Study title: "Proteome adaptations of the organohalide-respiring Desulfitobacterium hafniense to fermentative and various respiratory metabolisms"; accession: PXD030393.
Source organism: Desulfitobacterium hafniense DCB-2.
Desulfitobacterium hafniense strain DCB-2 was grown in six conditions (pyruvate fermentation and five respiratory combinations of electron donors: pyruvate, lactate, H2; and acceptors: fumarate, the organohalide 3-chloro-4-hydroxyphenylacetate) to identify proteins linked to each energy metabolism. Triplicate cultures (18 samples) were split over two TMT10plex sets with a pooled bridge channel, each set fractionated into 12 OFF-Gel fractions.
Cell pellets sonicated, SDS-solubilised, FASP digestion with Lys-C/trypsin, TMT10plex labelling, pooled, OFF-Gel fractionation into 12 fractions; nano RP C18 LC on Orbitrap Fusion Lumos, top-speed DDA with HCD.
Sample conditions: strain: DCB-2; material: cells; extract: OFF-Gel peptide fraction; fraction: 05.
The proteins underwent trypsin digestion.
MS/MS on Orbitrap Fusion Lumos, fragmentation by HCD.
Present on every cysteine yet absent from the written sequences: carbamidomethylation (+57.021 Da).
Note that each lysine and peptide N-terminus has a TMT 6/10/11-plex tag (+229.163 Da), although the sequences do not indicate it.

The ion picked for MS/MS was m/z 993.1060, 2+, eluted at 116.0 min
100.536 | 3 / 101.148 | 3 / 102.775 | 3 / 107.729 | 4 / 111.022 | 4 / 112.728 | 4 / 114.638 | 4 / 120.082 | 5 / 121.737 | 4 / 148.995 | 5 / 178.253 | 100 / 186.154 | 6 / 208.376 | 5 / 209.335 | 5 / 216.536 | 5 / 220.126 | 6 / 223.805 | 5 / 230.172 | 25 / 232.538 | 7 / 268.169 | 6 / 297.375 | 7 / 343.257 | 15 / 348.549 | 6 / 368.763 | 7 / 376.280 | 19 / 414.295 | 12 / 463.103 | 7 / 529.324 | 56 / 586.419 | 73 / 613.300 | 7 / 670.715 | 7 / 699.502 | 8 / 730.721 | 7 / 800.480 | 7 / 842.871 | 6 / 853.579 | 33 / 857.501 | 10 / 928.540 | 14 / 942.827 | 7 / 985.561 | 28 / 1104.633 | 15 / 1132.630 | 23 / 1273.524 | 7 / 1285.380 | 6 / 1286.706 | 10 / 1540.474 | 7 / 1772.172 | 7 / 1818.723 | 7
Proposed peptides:
- LADIGTGAGFPGIPLK | high, 99%
Modified residues: only the fixed ones
Monoisotopic mass: 1984.1763 Da
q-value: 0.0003
Protein's organism: Desulfitobacterium hafniense
Peak identities:
immonium F: 120.08
tag ion: 230.17
PGI internal: 268.17
b1: 343.26
y1: 376.28
b2: 414.30
b3: 529.32
y3: 586.42
y4: 699.50
b6: 800.48
y6: 853.58
b7: 857.50
b8: 928.54
b9: 985.56
a10: 1104.63
b10: 1132.63
b12: 1286.71